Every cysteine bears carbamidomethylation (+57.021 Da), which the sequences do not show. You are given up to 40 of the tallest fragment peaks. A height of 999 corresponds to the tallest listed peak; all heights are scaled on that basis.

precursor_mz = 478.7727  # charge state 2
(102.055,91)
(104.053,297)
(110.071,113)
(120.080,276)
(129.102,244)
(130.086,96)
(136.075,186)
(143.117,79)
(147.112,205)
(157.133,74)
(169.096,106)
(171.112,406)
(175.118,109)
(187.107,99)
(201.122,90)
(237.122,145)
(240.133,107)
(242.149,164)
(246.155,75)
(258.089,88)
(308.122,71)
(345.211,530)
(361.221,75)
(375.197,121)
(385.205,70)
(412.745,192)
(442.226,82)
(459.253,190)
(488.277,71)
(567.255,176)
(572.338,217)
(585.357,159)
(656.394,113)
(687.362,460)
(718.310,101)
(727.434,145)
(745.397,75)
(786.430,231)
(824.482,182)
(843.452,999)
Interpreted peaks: 147.112 y1; 345.211 y3; 459.253 y4; 572.338 y5; 687.362 y6; 786.430 y7; 843.452 y8; 171.112 b2; 385.205 b4; 129.102 y1-H2O; 130.086 y1-NH3; 442.226 y4-NH3; 143.117 a2
Peptide: IGVDINPTK - very high, 99%
Molecular formula: C42H73N11O14; Calculated monoisotopic mass: 955.5338 Da; Error: -3.1 ppm; Share of listed intensity explained: 52%; Precursor neutral mass: 955.531 Da; Peptide ends: one end was not made by the enzyme; Order taken from the database: P7-T8

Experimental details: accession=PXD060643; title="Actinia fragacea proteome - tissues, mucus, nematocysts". Sample source (organism): Actinia fragacea. Sample details: extract: SDT buffer protein extract, trypsin digest. Proteolysis was carried out with trypsin. Instrument: Q Exactive HF, HCD.